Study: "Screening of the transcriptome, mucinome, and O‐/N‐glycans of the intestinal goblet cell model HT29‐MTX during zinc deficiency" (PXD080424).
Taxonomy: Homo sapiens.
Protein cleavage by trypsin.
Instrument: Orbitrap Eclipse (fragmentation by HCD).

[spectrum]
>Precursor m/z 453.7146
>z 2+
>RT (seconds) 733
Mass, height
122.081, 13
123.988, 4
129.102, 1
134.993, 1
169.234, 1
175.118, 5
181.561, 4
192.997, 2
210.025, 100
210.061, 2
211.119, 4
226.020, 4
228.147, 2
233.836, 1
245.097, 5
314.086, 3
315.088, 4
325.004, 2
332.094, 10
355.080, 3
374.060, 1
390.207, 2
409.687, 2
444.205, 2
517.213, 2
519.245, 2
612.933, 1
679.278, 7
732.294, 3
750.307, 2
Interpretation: ARC[+57.0215]ESQR (0.90)
PTMs: carbamidomethylation on C3
Chemical formula: C33H59N15O13S
Calculated monoisotopic mass: 905.4137 Da
Precursor error: +1.0 ppm
Share of listed intensity explained: 15%
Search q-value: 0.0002
Species: Homo sapiens
Peaks accounted for:
175.118 → y1
211.119 → b2-17
228.147 → b2
390.207 → y3
409.687 → y6-17(2+)
517.213 → b4
519.245 → y4
679.278 → y5
732.294 → b6